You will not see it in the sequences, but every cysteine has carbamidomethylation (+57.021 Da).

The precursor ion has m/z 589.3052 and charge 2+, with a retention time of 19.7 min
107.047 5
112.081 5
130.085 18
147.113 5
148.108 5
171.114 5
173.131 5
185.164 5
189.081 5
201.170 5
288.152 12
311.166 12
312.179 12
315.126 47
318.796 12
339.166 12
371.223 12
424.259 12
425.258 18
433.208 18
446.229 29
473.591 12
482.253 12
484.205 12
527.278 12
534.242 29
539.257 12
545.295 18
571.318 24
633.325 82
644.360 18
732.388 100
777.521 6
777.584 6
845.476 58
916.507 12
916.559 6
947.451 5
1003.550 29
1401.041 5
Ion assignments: y1 +K at 147.113, y4 +NDG at 433.208, y5 +T at 534.242, y6 +V at 633.325, y7 +V at 732.388, y8 +L at 845.476, y9 +A at 916.507, y10 +S at 1003.550, b5 at 446.229, b6 +V at 545.295, b7 +V at 644.360, y1-17 at 130.085, b4-18 at 315.126, b6-18 at 527.278
Best hit: SSSALVVTNDGK, probability 0.99
Modifications: none; Formula: C48H84N14O20; Theoretical neutral mass: 1176.5986 Da; Precursor error: -2.4 ppm; Explained intensity: 67%; Cleavages seen: 8 of 11; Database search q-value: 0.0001; Source protein: La-related protein like (CEY00_Acc06983, A0A2R6RH75); Location: 167-178; Protein's organism: Actinidia chinensis; Residues the ladder does not order: N9-G11

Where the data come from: The sample comes from Actinidia chinensis. The sample: material: extracellular vesicles from pollen; treatment: germinated pollen; medium: germination medium (10% sucrose, boric acid, calcium nitrate). Enzymatic digestion was performed using trypsin. Spectra from TripleTOF 6600.